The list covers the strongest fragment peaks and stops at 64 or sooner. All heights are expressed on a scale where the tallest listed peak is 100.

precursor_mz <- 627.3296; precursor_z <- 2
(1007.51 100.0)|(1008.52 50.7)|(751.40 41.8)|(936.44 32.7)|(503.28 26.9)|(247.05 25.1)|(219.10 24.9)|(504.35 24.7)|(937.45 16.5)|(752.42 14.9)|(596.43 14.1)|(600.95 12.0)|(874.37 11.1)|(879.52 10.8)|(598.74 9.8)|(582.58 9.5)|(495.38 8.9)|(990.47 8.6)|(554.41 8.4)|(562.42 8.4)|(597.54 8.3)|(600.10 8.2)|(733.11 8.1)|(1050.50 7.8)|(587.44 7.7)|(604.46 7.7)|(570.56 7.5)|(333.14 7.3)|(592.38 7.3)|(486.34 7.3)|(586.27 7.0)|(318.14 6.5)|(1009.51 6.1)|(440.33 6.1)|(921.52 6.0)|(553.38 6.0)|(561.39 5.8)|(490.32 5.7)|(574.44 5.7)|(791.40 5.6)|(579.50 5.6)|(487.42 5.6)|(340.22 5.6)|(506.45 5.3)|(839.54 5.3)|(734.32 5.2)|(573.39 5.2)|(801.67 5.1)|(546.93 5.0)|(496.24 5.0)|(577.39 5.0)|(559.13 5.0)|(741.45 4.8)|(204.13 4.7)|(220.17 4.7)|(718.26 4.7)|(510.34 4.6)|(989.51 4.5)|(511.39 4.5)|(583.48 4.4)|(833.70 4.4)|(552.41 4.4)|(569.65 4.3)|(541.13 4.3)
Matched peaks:
- 204.13: y2 +GK
- 333.14: y3 +E
- 604.46: y6 +TGL
- 751.40: y7 +F
- 879.52: y8 +Q
- 440.33: y8++
- 936.44: y9 +G
- 1007.51: y10 +A
- 247.05: b2 +FV
- 318.14: b3 +A
- 921.52: b9
- 1050.50: b10 +E
- 586.27: y6-H2O
- 989.51: y10-H2O
- 990.47: y10-NH3
- 495.38: y10-H2O++
- 791.40: b8-NH3
- 219.10: a2
- 503.28: b5 or y5
- 752.42: y7 M+1
- 937.45: y9 M+1
- 1008.52: y10 M+1
Rank 1: FVAGQFTGLEGK
Reliability: 0.99
Modified residues: none
Formula: C58H88N14O17
Precursor mass error: -0.4 ppm
Share of listed intensity explained: 59%
Precursor neutral mass: 1252.645 Da
Order not shown by the fragments: F1-V2, T7-L9, G11-K12

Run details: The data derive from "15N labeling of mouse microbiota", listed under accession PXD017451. The sample: organism: Mus musculus gut microbiota; material: stool; treatment: 15N-labelled diet; mixture: labelled sample plus unlabelled day 0 reference. The proteins had been digested by trypsin. Precursors were fragmented using CID; instrument: LTQ Orbitrap Elite. Fragments were measured at unit resolution, so match them within 0.5 m/z.